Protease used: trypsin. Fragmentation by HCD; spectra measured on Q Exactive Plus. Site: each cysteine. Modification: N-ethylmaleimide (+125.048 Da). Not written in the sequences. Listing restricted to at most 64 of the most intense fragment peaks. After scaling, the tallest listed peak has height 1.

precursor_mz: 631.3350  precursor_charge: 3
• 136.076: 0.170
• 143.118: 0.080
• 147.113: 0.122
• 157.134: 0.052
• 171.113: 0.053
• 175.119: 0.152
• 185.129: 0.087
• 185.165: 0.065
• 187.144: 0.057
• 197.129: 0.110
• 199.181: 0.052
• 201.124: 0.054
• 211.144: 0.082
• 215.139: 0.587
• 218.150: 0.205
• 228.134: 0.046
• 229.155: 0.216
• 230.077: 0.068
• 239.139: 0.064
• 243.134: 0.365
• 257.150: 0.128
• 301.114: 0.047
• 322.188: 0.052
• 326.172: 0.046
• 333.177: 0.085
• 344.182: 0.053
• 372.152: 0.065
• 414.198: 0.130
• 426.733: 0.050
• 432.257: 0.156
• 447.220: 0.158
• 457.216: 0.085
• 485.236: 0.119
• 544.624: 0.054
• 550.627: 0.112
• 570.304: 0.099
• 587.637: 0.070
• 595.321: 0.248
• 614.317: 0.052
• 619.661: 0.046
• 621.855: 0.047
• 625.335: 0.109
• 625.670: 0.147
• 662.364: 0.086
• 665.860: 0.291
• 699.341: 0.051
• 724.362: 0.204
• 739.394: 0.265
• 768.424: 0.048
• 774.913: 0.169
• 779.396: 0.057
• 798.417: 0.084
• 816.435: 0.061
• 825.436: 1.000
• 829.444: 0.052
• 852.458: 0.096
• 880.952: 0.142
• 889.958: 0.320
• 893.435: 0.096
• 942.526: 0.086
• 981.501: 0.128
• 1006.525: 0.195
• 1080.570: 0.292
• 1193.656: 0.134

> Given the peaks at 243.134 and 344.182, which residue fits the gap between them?
The match is threonine (T): gap 101.048, residue mass 101.048.

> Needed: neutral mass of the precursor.
1890.983 Da. Working: subtract the proton mass 1.00728 from the m/z, then multiply by 3.

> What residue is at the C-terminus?
Arginine, i.e. R.

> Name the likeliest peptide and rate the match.
LETAFHIVEKEYGVTR
Confidence: 0.99

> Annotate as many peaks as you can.
825.436 y14++
215.139 a2+
243.134 b2+
889.958 y15++
1080.570 y9+
665.860 y11++
739.394 y12++
595.321 y5+
724.362 y6+
136.076 imm(Y)
774.913 y13++
432.257 y4+
175.119 y1+
625.670 prec-H2O+++ iso1
880.952 y15-H2O++
1193.656 y10+
981.501 y8+
550.627 y14+++
625.335 prec-H2O+++
852.458 y7+
816.435 y14-H2O++
201.124 int VT
344.182 b3+
699.341 b6+
426.733 y7++
326.172 b3-H2O+